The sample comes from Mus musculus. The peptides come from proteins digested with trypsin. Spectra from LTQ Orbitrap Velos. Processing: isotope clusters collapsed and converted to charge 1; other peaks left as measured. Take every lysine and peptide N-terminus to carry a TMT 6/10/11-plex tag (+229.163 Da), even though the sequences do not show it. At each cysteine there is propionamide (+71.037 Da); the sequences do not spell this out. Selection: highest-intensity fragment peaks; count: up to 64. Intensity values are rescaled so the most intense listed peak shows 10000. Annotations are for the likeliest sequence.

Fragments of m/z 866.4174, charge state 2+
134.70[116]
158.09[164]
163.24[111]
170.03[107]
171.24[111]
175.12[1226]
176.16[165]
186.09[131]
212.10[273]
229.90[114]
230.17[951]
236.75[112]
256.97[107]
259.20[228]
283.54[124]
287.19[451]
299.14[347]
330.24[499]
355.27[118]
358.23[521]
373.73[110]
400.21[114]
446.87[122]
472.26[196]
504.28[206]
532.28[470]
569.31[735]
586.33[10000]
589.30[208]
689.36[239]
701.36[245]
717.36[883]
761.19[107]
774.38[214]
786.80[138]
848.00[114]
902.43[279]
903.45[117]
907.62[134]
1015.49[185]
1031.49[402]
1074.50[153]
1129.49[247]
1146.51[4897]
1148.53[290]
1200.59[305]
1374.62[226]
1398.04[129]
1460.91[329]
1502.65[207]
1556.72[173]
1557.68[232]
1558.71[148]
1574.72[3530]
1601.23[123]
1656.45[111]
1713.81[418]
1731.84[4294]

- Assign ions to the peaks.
  175.12 y1 +R, 586.33 y5, 701.36 y6 +D, 1015.49 y9 +GQE, 1374.62 y12 +CGQ, 287.19 b1 +G, 358.23 b2 +A, 532.28 b3 +C, 589.30 b4 +G, 717.36 b5 +Q, 774.38 b6 +G, 902.43 b7 +Q, 1031.49 b8 +E, 1146.51 b9 +D, 158.09 y1-NH3, 472.26 y4-NH3, 569.31 y5-NH3, 1129.49 b9-NH3, 259.20 a1, 330.24 a2, 504.28 a3, 689.36 a5, 1731.84 p, 186.09 internal GQ, 212.10 internal PN, 299.14 internal PNS, 230.17 tag ion

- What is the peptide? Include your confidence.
  GACGQGQEDPNSLR
Posterior probability: 99%
Could also be: none in contention

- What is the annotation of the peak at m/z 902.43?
  Assignment for m/z 902.43: b7, i.e. the first 7 residues (GACGQGQ), charge 1+.

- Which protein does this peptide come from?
  Serine protease HTRA1 (Htra1, Q9R118), residues 153 to 166.